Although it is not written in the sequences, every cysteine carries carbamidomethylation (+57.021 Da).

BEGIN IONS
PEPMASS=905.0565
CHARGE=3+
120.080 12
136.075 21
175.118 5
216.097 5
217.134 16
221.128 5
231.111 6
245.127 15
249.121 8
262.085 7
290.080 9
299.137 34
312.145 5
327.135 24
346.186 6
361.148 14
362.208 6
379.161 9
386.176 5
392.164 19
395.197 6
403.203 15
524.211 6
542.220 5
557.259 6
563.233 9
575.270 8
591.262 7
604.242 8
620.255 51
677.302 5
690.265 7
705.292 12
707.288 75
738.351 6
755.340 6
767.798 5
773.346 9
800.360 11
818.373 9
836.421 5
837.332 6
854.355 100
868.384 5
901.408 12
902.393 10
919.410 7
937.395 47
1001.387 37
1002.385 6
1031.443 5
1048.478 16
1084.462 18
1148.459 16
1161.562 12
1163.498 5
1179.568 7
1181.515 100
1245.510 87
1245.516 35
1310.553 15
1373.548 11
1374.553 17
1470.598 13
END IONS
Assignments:
- imm F, 120.080
- imm Y, 136.075
- y1+, 175.118
- int NT, 216.097
- int PF-CO, 217.134
- int TF-CO, 221.128
- int TF-H2O, 231.111
- int PF, 245.127
- int TF, 249.121
- int CE-CO, 262.085
- int CE, 290.080
- a2+, 299.137
- b2+, 327.135
- y3+, 346.186
- int YNT-H2O, 361.148
- int LTF, 362.208
- int YNT, 379.161
- y4-NH3+, 386.176
- int PFM[Oxidation], 392.164
- y4+, 403.203
- int YYNT, 542.220
- y5+, 563.233
- b4+, 604.242
- y6+, 620.255
- y7-NH3+, 690.265
- b5+, 705.292
- y7+, 707.288
- y13++, 767.798
- b6-H2O+, 800.360
- b6+, 818.373
- y8-NH3+, 837.332
- y8+, 854.355
- b7-H2O+, 901.408
- b7-NH3+, 902.393
- b7+, 919.410
- y9-CH4SO+, 937.395
- y9+, 1001.387
- y9+ isotope, 1002.385
- b8-H2O+, 1048.478
- y10-CH4SO+, 1084.462
- y10+, 1148.459
- b9-H2O+, 1161.562
- b9+, 1179.568
- y11-CH4SO+, 1181.515
- y11+, 1245.516
- y12-CH4SO+, 1310.553
- y12+, 1374.553
Candidate peptides:
1) YYYNTLTFLCEPFM[Oxidation]FSGCGGNR - 99%
Mods: oxidation on M14
Formula: C122H169N29O36S3
Precursor error: +1.1 ppm
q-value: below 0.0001
From protein: BPTI/Kunitz inhibitor domain-containing protein (A0A8W4FFV3)
Location: 67-88
Organism: Sus scrofa
Observed mass: 2712.148 Da
Order not fixed by the main ion series: Y3-N4, F8-L9, G20-N21

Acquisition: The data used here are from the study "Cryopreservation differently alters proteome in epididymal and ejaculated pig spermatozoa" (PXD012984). The origin of the sample is Sus scrofa domesticus. Sample conditions: material: spermatozoa. The digesting enzyme was trypsin. The mass spectrometer was TripleTOF 5600.